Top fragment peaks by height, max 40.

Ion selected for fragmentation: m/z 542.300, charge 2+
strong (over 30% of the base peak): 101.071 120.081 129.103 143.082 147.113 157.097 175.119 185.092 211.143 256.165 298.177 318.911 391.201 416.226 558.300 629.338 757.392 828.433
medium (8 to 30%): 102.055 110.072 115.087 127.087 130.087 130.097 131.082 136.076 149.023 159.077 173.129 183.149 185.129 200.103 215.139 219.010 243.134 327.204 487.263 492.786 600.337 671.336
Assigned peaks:
- imm. Q, 101.071
- a2, 115.087
- b2, 143.082
- int. PS-CO, 157.097
- y1, 175.119
- int. PS, 185.092
- int. AL, 185.129
- int. AQ, 200.103
- b3, 256.165
- b4, 327.204
- y4, 416.226
- y5, 487.263
- y6, 558.300
- y7, 629.338
- y8, 757.392
- y9, 828.433
ID: AALAQAAAGPSR [high]
Chemical formula: C45H78N16O15 | Monoisotopic mass: 1082.5833 Da | Matched intensity: 54% | Bond coverage: 8 of 11 | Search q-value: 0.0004 | Protein match: BRWD3 (BRWD3, Q9VC96) | Position in protein: 1855-1866 | Order not shown by the fragments: G9-S11

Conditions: In terms of species, the sample is from Drosophila melanogaster. Enzyme used for proteolysis: trypsin. Fragment spectra were generated by HCD and measured on Q Exactive.